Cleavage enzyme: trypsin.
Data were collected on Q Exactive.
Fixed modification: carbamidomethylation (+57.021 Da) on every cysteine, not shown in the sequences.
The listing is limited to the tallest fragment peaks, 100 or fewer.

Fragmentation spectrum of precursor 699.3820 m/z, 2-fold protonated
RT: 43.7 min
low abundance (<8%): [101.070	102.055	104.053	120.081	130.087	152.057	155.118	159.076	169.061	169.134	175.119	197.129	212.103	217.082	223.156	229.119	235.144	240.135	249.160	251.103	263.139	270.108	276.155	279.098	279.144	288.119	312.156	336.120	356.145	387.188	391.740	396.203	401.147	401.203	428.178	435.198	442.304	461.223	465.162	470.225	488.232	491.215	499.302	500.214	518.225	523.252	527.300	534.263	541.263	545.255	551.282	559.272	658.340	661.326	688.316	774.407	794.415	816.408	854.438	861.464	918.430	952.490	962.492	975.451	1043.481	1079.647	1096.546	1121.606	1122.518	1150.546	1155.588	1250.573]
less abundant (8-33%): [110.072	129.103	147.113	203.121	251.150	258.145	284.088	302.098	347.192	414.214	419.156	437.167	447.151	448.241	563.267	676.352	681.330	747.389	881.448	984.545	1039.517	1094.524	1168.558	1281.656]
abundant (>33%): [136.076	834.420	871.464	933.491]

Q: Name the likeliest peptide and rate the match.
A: YIHLPLTEAANR
Probability correct: 99%

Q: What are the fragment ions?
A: y8+ = 871.464, imm. Y = 136.076, b3+ = 414.214, y9+ = 984.545, imm. H = 110.072, b3-H2O+ = 396.203, y8-NH3+ = 854.438, imm. E = 102.055, b4+ = 527.300, y1+ = 175.119, y10+ = 1121.606, a2+ = 249.160, y6+ = 661.326, y7+ = 774.407, a4+ = 499.302

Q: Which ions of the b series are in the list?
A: b3 and b4.

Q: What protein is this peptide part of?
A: DUF4912 domain-containing protein (FUT82_06125, A0A0B7GQR7, Treponema phagedenis), residues 138 to 149.

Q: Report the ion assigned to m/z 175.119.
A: Ion y1+ is the peak at m/z 175.119: the last residue (R), charge 1+.